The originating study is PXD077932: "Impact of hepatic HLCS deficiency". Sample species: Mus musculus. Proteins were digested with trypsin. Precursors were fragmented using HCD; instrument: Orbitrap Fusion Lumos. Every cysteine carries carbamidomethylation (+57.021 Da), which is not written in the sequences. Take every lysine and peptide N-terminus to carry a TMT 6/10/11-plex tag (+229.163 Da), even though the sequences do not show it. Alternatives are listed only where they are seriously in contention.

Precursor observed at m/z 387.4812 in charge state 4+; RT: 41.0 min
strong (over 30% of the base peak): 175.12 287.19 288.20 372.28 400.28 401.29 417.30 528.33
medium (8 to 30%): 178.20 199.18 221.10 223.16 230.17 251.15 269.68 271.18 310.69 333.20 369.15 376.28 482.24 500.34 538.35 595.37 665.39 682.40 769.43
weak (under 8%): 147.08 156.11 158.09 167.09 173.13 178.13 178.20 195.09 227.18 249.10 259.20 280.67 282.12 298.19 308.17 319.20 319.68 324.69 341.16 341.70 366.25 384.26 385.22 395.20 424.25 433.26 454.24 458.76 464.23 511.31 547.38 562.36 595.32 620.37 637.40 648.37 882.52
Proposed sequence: GLQHLSSGHLLR
Estimated confidence: very strong, 99%
Competing matches: -
Modified residues: only the fixed ones
Elemental formula: C65[13C]4H116N21[15N]O18
Error: +0.9 ppm
Cleavages seen: 11 of 11
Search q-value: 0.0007
Organism: Mus musculus
Order not shown by the fragments: none
Peak identities:
b(3) 528.33
b(2) 400.28
y(3) 401.29
b(1) 287.19
y(1) 175.12
a(2) 372.28
y(2) 288.20
y(7) 769.43
a(3) 500.34
b(4)++ 333.20
intact tag 230.17
y(4)++ 269.68
y(6) 682.40
y(5) 595.37
b(4) 665.39
HL-CO internal 223.16
HL internal 251.15
y(2)-NH3 271.18
LL-CO internal 199.18
SSGH internal 369.15
y(4) 538.35
b(4)-NH3 648.37
y(8) 882.52
y(1)-NH3 158.09
b(4)-NH3++ 324.69
a(4) 637.40
GH internal 195.09
SGH internal 282.12
a(1) 259.20
GH-CO internal 167.09
y(5)++ 298.19
y(6)++ 341.70
y(7)++ 385.22
GHL internal 308.17
y(3)-NH3 384.26
SGHL internal 395.20
LL internal 227.18
b(6)++ 433.26
b(6)-H2O++ 424.25
b(3)-NH3 511.31